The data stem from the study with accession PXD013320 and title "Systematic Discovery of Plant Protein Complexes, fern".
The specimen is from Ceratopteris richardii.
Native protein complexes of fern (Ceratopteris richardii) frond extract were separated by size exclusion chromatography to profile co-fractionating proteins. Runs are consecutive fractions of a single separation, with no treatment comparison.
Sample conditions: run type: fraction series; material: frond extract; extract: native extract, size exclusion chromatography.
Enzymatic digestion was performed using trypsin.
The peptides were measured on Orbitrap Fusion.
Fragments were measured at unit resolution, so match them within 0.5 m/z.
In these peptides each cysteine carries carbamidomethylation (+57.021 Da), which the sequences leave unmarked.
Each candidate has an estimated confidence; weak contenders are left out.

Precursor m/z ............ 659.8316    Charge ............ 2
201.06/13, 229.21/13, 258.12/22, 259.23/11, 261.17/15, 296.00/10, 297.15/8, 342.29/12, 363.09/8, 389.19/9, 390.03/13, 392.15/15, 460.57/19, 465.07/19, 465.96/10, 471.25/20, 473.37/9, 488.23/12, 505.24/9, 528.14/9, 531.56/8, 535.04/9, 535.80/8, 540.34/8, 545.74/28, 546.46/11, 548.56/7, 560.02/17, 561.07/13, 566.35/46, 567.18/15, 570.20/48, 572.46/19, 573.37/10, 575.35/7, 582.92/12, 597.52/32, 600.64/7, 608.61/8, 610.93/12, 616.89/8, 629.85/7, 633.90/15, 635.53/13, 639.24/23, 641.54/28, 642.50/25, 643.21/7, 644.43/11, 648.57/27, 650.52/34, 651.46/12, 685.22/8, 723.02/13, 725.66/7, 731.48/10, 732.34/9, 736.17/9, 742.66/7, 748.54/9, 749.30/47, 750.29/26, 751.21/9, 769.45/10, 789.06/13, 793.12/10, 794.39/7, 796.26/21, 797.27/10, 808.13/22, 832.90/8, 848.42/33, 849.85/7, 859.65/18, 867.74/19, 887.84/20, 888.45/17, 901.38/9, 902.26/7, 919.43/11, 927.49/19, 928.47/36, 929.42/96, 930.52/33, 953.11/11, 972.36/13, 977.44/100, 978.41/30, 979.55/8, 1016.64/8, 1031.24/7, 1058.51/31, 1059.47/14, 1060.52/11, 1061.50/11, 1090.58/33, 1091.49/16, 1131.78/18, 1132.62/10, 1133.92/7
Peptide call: DLIEVDEIMNK, 0.99
Modified residues: none
Error: +0.0 ppm
Intensity explained: 34%
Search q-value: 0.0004
Protein match: Uncharacterized protein (KP509_34G055000, A0A8T2QK62)
Species: Ceratopteris richardii
Residues the ladder does not order: D1-L2, N10-K11
Peak labels:
  977.44 y8
  570.20 b5
  749.30 y6
  650.52 precursor-H2O²⁺
  848.42 y7
  1090.58 y9
  1058.51 b9
  978.41 y8 13C
  545.74 y9²⁺
  750.29 y6 13C
  471.25 b4
  927.49 b8
  1091.49 y9 13C
  261.17 y2
  392.15 y3
  1059.47 b9 13C
  201.06 a2
  229.21 b2
  342.29 b3
  488.23 y4-NH3
  505.24 y4
  685.22 b6